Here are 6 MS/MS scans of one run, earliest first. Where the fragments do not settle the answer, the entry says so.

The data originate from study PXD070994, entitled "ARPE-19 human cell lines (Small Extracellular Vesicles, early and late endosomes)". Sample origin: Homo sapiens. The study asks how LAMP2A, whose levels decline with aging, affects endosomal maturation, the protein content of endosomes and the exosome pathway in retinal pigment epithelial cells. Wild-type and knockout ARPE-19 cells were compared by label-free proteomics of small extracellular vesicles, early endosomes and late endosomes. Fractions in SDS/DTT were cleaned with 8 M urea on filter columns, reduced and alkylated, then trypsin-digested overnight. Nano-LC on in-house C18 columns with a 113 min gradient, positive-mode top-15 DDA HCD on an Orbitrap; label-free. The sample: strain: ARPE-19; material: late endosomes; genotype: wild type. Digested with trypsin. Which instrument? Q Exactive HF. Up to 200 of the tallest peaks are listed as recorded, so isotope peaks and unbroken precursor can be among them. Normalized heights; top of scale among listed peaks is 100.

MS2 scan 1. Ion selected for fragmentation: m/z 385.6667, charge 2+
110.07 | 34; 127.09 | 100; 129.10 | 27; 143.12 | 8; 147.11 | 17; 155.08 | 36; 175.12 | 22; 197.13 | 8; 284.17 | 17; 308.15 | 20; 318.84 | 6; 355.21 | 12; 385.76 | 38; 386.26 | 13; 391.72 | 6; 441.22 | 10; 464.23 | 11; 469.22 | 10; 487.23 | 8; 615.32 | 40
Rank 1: not identified

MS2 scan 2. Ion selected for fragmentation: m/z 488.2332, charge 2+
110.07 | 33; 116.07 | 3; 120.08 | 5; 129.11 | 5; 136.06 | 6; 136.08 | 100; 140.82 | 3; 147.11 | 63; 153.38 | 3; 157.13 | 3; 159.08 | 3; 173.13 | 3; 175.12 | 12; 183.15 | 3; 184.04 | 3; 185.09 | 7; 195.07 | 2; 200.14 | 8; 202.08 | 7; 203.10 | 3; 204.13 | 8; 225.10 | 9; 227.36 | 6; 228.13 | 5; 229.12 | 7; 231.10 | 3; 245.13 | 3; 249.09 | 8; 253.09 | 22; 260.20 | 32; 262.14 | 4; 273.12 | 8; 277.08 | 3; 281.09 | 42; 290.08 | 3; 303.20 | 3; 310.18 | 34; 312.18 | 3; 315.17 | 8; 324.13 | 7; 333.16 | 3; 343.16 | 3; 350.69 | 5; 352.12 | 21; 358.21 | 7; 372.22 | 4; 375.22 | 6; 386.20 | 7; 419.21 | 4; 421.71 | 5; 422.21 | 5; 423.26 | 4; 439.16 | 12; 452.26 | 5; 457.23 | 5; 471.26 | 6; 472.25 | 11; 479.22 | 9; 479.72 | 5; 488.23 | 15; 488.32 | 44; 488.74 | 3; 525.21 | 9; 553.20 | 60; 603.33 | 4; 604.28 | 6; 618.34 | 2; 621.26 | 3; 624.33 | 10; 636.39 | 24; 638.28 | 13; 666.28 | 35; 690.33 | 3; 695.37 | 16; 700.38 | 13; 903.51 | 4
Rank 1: none found

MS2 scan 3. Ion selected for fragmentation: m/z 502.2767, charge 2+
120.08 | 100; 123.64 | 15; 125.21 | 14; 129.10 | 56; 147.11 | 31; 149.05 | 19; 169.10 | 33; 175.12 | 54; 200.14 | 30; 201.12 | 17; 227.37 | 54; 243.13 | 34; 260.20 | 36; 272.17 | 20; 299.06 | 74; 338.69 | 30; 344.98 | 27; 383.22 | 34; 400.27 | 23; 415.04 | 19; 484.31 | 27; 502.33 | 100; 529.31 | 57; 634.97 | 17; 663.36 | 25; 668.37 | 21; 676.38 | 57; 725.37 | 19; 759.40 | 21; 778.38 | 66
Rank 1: no reliable match

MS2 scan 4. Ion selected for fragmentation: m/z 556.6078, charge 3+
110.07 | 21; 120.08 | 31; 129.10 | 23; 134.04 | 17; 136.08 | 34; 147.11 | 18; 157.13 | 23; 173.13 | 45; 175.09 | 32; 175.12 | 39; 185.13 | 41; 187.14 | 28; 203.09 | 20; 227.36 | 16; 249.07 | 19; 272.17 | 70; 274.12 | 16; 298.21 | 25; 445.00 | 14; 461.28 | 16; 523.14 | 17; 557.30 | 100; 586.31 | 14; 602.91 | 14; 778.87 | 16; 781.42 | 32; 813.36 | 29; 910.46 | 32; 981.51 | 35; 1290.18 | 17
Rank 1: unknown

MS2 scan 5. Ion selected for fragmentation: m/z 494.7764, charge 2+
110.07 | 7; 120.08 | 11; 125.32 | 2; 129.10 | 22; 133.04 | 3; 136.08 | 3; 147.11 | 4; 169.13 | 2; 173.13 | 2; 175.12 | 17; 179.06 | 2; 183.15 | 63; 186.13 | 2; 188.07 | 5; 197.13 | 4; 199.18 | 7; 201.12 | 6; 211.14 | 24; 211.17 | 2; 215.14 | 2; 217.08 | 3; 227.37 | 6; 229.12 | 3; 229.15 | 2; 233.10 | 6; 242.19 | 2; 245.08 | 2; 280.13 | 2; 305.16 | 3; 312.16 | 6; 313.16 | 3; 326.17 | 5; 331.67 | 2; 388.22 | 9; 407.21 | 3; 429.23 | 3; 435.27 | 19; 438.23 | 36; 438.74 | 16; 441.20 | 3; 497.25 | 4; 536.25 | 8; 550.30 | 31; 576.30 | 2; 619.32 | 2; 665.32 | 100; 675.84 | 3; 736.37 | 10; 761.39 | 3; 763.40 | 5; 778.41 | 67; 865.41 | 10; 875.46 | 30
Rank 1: unidentified

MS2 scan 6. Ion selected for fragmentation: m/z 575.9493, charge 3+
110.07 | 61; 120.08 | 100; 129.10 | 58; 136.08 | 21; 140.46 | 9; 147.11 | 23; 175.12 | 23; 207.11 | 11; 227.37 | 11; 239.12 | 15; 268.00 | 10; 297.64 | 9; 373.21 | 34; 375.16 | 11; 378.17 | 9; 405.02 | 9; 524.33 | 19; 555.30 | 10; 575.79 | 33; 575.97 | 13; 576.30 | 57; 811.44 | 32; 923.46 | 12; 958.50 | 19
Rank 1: not identified